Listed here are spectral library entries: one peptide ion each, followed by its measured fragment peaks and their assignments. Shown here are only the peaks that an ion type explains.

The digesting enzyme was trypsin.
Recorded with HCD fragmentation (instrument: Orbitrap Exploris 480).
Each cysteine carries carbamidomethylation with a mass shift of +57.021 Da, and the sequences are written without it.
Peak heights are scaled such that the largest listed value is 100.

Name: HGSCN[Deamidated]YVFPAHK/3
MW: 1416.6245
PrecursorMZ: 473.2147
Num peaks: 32
110.071 69 imm(H)
120.081 83 imm(F)
129.102 25 y1-H2O
130.086 7 y1-NH3
133.043 4 imm(C(cam))
136.075 100 imm(Y)
147.112 12 y1
195.087 18 b2
209.103 9 AH internal
219.149 15 VF-CO internal
226.634 11 y4++
247.144 4 VF internal
266.161 17 y2-H2O
282.119 10 b3
284.171 40 y2
306.156 14 PAH internal
355.209 9 y3
414.154 4 a4
434.250 7 y4-H2O
442.149 18 b4
452.260 71 y4
453.223 10 FPAH internal
539.167 5 b5-H2O
557.176 60 b5
599.330 44 y5
692.245 13 a6
698.398 19 y6
702.231 5 b6-H2O
720.240 58 b6
791.312 8 a7
801.295 4 b7-H2O
819.307 18 b7
Chance of being right: 99%

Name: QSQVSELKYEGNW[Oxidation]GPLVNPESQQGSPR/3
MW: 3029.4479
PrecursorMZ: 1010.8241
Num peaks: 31
136.076 9 imm(Y)
183.149 8 PL-CO internal
198.087 6 b2-H2O
211.144 8 PL internal
216.098 9 b2
227.102 8 PE internal
272.171 13 y2
326.145 7 b3-H2O
327.129 15 b3-NH3
344.156 13 b3
416.225 9 y4
426.196 12 b4-NH3
443.223 7 b4
493.237 18 y9++
544.284 7 y5
641.290 6 b6-H2O
704.863 9 y13++
705.362 9 y13++ isotope
759.373 15 y7
825.405 16 y15-H2O++
907.939 6 b16-H2O++
985.468 100 y9
1005.149 10 parent-NH3+++
1082.489 7 y10-NH3
1099.510 93 y10
1198.579 26 y11
1294.617 8 y23++
1346.618 9 b12-NH3
1363.649 8 b12
1408.711 20 y13
1465.729 14 y14
Chance of being right: 90%